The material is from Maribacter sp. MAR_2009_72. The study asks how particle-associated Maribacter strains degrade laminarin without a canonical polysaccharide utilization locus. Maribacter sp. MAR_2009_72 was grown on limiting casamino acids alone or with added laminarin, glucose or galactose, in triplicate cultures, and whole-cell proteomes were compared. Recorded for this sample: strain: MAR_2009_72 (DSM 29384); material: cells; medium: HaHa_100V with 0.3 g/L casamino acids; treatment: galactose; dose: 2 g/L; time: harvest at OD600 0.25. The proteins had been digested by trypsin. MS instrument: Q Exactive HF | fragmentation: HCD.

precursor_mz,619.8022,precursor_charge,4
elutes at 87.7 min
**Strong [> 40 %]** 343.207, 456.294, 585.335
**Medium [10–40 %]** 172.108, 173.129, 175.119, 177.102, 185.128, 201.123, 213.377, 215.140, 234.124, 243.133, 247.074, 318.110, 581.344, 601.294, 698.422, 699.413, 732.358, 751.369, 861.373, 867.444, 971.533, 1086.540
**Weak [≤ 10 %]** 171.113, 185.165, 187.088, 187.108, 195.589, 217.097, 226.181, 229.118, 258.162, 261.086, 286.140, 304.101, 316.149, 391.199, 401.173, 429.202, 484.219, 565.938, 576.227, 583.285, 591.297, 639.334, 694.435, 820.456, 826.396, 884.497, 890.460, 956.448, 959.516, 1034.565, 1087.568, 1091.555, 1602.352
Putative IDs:
#1 WVDTVMELMDAVDSWIELPAR 99%
Mods: none; Molecular formula: C111H170N26O34S2; Monoisotopic mass: 2475.1814 Da; Mass error: -0.7 ppm; Bonds covered: 10 of 20; Neutral mass: 2475.180 Da; Order not fixed by the main ion series: W1-V5, M6-E7, L8-V12, P19-A20
Ion assignments:
171.113 int AV
172.108 y3++
173.129 int TV-CO
175.119 y1
201.123 int TV
215.140 int EL-CO
243.133 int EL
247.074 int MD
258.162 a2
286.140 int DAV
316.149 int VDT
318.110 int MDA
343.207 y3
456.294 y4
484.219 b4-H2O
583.285 b5-H2O
585.335 y5
601.294 b5
698.422 y6
861.373 b7
884.497 y7
956.448 b8-H2O
971.533 y8
1086.540 y9